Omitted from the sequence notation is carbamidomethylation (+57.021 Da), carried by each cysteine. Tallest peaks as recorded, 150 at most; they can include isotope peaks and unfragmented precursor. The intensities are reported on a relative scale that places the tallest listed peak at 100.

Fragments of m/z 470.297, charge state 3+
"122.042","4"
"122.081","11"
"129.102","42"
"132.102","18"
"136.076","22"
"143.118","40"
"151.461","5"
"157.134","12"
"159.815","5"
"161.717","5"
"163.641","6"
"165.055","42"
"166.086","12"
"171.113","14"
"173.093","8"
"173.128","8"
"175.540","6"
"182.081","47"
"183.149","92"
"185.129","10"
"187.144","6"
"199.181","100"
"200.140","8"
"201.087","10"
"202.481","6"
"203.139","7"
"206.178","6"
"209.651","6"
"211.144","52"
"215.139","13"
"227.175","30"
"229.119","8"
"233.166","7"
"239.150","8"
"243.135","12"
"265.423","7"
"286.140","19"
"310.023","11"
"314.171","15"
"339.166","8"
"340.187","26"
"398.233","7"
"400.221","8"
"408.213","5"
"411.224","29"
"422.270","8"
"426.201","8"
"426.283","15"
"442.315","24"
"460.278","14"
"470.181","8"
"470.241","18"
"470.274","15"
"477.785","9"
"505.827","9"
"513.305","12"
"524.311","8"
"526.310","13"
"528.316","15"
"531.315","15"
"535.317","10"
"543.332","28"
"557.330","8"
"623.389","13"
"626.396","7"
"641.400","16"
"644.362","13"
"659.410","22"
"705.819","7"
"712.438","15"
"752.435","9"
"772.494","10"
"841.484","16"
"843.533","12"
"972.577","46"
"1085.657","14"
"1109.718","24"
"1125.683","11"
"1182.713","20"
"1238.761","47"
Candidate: ILPLEAIKAKEAL [high, 99%]
Molecular formula: C66H117N15O18
Calculated monoisotopic mass: 1407.8701 Da
Intensity explained: 35%
Cleavages seen: 10 of 12
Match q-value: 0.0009
From protein: F-ATPase gamma subunit (CELE_Y69A2AR.18, Q95XJ0)
Order taken from the database: K10-E11
Assigned peaks:
* 132.102 = y1+
* 203.139 = y2+
* 460.278 = y4+
* 531.315 = y5+
* 659.410 = y6+
* 772.494 = y7+
* 843.533 = y8+
* 422.270 = y8++
* 972.577 = y9+
* 1085.657 = y10+
* 543.332 = y10++
* 1182.713 = y11+
* 227.175 = b2+
* 185.129 = y2-H2O+
* 314.171 = y3-H2O+
* 513.305 = y5-H2O+
* 641.400 = y6-H2O+
* 477.785 = y9-H2O++
* 199.181 = a2+
* 340.187 = int(PLE)
* 400.221 = int(AKEA)
* 411.224 = int(PLEA)
* 524.311 = int(PLEAI)

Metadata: The sample comes from Caenorhabditis elegans. Experimental condition: strain: syp-4::ha(ie29); gfp::cosa-1(meIs8); genotype: HA-tagged SYP-4, GFP-tagged COSA-1; material: meiotic nuclei from germline; time: young adult (48 hours after L1); medium: peptone-enriched nematode growth medium with E. coli OP50; treatment: bait: anti-HA antibody (SYP-4::HA); extract: anti-HA immunoprecipitation, in-gel digestion. Digestion enzyme: chymotrypsin.